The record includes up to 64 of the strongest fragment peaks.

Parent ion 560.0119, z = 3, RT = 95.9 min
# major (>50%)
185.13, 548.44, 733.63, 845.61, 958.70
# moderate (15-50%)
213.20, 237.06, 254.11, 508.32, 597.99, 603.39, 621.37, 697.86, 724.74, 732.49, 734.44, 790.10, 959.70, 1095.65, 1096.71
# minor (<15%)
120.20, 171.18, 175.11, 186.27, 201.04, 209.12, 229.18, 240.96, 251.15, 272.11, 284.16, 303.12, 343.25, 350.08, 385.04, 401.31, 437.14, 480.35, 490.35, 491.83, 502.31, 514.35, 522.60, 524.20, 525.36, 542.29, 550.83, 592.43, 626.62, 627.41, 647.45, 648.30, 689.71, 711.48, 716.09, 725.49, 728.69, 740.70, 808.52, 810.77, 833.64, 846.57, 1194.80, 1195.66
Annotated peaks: 175.11 = y(1) +R, 401.31 = y(3) +LI, 502.31 = y(4) +T, 603.39 = y(5) +T, 732.49 = y(6) +E, 845.61 = y(7) +L, 958.70 = y(8) +L, 1095.65 = y(9) +H, 548.44 = y(9)^2+, 1194.80 = y(10) +V, 597.99 = y(10)^2+, 647.45 = y(11)^2+ +V, 697.86 = y(12)^2+ +T, 733.63 = y(13)^2+ +A, 790.10 = y(14)^2+ +L, 213.20 = b(2) +VL, 284.16 = b(3) +A, 833.64 = b(8), 185.13 = a(2), 846.57 = y(7) 13C, 959.70 = y(8) 13C, 1096.71 = y(9) 13C, 1195.66 = y(10) 13C
Top candidate: VLATVVHLLETTLIR, secure
Monoisotopic mass: 1677.0189 Da | Cleavages seen: 13 of 14 | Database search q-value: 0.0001 | Order taken from the database: none

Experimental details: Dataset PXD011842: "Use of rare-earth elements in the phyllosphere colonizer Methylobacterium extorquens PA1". This sample is of Methylorubrum extorquens PA1 origin. Sample conditions: strain: PA1; material: bacterial cells. Digest: trypsin. MS2 spectra: HCD, acquired on Orbitrap Fusion. Fragments were measured at unit resolution, so match them within 0.5 m/z.